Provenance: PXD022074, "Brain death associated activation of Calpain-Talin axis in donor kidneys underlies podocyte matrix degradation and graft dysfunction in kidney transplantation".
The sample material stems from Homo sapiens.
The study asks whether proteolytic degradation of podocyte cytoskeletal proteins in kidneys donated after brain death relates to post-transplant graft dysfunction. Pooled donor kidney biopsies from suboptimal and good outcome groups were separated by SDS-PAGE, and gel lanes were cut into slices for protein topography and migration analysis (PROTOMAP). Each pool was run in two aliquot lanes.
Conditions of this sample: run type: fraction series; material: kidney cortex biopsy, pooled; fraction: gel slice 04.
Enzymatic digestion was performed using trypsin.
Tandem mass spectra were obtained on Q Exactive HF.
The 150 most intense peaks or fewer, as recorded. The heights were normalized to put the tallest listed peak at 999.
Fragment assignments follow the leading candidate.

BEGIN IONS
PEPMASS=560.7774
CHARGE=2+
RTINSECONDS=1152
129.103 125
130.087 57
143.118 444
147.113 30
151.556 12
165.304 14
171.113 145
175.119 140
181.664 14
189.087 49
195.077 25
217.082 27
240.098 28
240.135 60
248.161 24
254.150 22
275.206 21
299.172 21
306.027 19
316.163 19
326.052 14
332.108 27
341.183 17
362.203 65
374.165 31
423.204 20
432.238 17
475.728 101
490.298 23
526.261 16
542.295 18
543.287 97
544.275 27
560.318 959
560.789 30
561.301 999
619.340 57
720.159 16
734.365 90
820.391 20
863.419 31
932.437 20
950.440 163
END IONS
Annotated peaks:
129.103  y1-H2O
130.087  y1-NH3
143.118  a2
147.113  y1
171.113  b2
189.087  internal SE-CO
217.082  internal SE
240.135  b3-H2O
248.161  y2
332.108  internal SED
362.203  y3
423.204  y7-H2O++
475.728  y8++
490.298  y4
619.340  y5
734.365  y6
863.419  y7
932.437  y8-H2O
950.440  y8
Best match: GLSEDEKNTK - 99%
Chemical formula: C45H77N13O20; Theoretical neutral mass: 1119.5408 Da; Error: -0.5 ppm; Backbone bonds with an ion: 8 of 9; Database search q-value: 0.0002; Organism: Homo sapiens; Order not fixed by the main ion series: G1-L2